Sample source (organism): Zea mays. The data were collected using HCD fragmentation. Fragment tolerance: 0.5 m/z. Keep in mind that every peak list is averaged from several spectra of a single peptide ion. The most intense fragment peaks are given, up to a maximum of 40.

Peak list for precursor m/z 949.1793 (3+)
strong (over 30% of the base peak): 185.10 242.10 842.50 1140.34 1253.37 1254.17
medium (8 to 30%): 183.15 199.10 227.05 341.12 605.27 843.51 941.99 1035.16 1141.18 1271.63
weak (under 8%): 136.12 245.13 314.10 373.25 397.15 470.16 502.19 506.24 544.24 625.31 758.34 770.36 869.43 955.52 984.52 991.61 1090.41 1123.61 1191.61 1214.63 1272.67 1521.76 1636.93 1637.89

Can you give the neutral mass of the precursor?
Multiplying (m/z − 1.00728) by 3 gives a neutral mass of 2844.516 Da.

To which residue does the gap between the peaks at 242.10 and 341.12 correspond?
Here the gap is 99.02, a match for valine (V) with its residue mass of 99.07.

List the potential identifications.
  AIGVPEPLSVFVDSYGTGTIPDKEILK: 99%

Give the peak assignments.
1253.37,y(23)^2
242.10,b(3)
1140.34,y(21)^2
185.10,b(2)
842.50,y(7)
341.12,b(4)
843.51,y(7) isotope
1271.63,y(12)
1035.16,y(19)^2
605.27,b(12)^2
941.99,y(17)^2
1272.67,y(12) isotope
136.12,imm(Y)
1521.76,y(14)
1636.93,y(15)
1191.61,b(12)-18
955.52,y(8)
991.61,y(18)^2
373.25,y(3)
502.19,y(4)
1637.89,y(15) isotope
1214.63,y(11)